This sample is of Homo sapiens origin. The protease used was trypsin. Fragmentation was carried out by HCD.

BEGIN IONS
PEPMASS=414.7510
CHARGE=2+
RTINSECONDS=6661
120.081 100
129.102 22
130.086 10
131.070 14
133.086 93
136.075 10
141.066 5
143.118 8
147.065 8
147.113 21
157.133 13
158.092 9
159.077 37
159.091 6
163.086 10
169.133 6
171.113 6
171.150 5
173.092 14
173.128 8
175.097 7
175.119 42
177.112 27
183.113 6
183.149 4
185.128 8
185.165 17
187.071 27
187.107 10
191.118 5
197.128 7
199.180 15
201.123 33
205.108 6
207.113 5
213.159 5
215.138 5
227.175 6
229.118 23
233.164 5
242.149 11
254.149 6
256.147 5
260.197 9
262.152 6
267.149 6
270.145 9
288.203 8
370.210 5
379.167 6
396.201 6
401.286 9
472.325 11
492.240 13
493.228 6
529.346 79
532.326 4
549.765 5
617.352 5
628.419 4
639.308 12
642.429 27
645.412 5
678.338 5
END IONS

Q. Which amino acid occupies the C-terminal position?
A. Arginine, i.e. R.

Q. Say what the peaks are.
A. 158.092 (y1-NH3), 159.077 (a2), 175.119 (y1), 187.071 (b2), 242.149 (ALG internal), 288.203 (y2), 401.286 (y3), 472.325 (y4), 529.346 (y5), 642.429 (y6)

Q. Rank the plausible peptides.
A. DALGALLR (prob. 98%)